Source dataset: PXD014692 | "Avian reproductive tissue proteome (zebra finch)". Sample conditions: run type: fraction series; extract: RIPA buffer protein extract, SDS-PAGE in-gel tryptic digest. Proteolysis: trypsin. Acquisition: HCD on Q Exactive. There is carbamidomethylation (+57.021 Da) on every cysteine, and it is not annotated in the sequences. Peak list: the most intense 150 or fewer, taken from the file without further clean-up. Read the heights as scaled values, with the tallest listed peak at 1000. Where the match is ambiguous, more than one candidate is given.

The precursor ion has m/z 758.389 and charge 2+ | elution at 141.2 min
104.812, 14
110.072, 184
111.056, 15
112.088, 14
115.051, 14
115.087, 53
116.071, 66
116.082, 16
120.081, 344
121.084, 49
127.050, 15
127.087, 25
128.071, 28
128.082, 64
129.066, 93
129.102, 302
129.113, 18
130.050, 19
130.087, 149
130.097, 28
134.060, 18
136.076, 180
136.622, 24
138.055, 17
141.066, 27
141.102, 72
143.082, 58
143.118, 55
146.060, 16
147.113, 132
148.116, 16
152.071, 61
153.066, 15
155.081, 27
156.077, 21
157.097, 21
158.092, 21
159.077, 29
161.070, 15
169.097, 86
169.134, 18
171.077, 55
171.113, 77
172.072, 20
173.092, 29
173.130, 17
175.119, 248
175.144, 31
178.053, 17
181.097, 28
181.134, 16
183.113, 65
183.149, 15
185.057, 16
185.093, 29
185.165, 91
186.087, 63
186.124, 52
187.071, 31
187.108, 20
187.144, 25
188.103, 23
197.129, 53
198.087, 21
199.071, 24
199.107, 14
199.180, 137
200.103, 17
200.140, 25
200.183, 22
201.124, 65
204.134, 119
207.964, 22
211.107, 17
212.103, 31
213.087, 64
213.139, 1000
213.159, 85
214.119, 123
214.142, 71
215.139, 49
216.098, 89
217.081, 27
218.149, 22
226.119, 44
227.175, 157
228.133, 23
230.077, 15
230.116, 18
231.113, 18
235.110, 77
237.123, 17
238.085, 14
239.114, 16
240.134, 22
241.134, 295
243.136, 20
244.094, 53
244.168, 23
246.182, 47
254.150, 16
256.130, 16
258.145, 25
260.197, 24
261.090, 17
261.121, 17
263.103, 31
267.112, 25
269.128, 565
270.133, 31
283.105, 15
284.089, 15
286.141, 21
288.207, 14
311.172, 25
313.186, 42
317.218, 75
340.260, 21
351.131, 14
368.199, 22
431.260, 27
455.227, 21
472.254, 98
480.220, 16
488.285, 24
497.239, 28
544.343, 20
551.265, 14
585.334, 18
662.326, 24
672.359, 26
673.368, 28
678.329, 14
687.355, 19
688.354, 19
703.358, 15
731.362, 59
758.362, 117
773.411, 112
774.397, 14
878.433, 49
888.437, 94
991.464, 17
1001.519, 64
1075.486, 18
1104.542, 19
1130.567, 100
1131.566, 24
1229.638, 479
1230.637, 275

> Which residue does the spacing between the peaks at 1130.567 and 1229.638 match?
The peaks are 99.071 apart, matching valine (V) with residue mass 99.068.

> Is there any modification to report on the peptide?
Reportable modification: yes; acetylation on the N-terminus.

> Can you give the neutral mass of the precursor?
By the relation M = (m/z − 1.00728) × 2, M is 1514.763 Da.

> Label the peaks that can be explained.
y1 +R at 175.119 | y4 +PAE at 472.254 | y5 +L at 585.334 | y6 +S at 672.359 | y7 +T at 773.411 | y8 +D at 888.437 | y9 +L at 1001.519 | y10 +E at 1130.567 | y11 +V at 1229.638 | y1-NH3 at 158.092 | y4-NH3 at 455.227 | b2-H2O at 269.128 | b3-H2O at 368.199 | b4-H2O at 497.239 | imm. R-NH3 at 112.088 | imm. F at 120.081 | imm. R at 129.113 | imm. F+i at 121.084 | b2-H2O+i at 270.133 | y10+i at 1131.566 | y11+i at 1230.637

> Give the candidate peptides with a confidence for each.
[Acetyl]-PFVELDTSLPAER (0.99)

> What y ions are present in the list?
y1, y4, y5, y6, y7, y8, y9, y10 and y11.

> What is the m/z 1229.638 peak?
mz=1229.638; ion=y11; description=the last 11 residues (VELDTSLPAER), charge 1+

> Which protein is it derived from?
D-dopachrome decarboxylase (B5G0R8), residues 2 to 14; it is shared, with other genes numbering 2.